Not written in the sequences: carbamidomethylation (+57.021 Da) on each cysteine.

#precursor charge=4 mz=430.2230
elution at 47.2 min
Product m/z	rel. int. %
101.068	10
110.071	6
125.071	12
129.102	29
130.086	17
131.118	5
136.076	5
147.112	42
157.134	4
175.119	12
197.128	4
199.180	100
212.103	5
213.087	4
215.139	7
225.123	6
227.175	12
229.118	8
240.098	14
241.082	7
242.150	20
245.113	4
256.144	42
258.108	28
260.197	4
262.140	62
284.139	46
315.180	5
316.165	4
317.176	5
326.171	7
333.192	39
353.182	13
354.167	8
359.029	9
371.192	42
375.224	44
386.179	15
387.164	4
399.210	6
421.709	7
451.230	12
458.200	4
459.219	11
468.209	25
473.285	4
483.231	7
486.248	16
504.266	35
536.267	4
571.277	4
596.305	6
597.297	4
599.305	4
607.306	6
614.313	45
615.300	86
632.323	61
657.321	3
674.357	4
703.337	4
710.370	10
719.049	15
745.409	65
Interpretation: RGGDPVELSSLAHSHR (0.90)
Modifications: none
Molecular formula: C71H116N26O24
Calculated monoisotopic mass: 1716.8656 Da
Precursor mass error: -1.6 ppm
Explained intensity: 5%
Cleavages seen: 6 of 15
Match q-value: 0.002
Observed mass: 1716.863 Da
Stretches of unproven order: R1-D4, V6-L11, S14-H15
Annotated peaks: Imm-H (110.071), y1+ (175.119), b4+ (386.179), y3+ (399.210), b5+ (483.231), y4+ (536.267), y5+ (607.306)

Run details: Conditions of this sample: organism: Cuerna striata; material: spermatostyles (pooled from several males); extract: SDS-PAGE gel slice, in-gel tryptic digest; fraction: gel slice 2. The digest was prepared with trypsin. Measurements were performed with Orbitrap Fusion Lumos as the instrument.